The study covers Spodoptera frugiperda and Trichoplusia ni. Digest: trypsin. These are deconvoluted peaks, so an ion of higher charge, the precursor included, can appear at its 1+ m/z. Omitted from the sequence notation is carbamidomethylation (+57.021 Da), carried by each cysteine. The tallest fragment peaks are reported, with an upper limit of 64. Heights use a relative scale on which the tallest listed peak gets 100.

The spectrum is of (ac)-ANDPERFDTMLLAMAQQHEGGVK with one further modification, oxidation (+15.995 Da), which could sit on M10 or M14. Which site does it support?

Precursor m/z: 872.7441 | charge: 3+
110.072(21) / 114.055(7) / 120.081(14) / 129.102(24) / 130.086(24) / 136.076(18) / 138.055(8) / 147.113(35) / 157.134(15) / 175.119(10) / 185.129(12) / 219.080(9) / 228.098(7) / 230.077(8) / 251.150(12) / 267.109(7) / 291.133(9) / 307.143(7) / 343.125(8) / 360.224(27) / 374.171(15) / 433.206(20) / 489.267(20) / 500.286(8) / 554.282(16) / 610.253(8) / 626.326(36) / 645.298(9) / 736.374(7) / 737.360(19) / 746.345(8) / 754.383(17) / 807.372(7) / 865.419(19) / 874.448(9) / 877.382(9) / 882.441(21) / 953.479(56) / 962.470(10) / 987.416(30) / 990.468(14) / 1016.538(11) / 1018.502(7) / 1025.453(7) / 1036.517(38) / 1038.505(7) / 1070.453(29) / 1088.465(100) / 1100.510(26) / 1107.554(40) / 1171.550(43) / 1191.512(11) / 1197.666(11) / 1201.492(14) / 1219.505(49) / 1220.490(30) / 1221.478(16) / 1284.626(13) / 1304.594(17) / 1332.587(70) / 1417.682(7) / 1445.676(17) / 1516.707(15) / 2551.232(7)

Supporting ion data: y11 at 1171.550, b10 at 1219.505 and b11 at 1332.587. Fit: M14, not M10. The location is M14: (ac)-ANDPERFDTMLLAM(ox)AQQHEGGVK.

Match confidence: 0.99
Matched peaks:
- b9, 1088.465
- b11, 1332.587
- y9, 953.479
- b10, 1219.505
- y11, 1171.550
- y11-CH4SO, 1107.554
- y10-CH4SO, 1036.517
- y6, 626.326
- y1, 147.113
- b8, 987.416
- b9-H2O, 1070.453
- y4, 360.224
- y10, 1100.510
- y1-NH3, 130.086
- y1-H2O, 129.102
- H immonium, 110.072
- y8, 882.441
- y5, 489.267
- y7-NH3, 737.360
- y8-NH3, 865.419
- a11, 1304.594
- b12, 1445.676
- y7, 754.383
- internal LA-CO, 157.134
- b13, 1516.707
- b10-H2O, 1201.492
- F immonium, 120.081
- y12, 1284.626
- internal LA, 185.129
- a10, 1191.512
- internal AM(ox), 219.080
- internal PERFD, 645.298
- internal ND, 230.077
- b10²⁺, 610.253
- b3, 343.125
- internal PERFDT, 746.345
- a12, 1417.682
- b2, 228.098
- y7-H2O, 736.374
- b1, 114.055
- internal HE, 267.109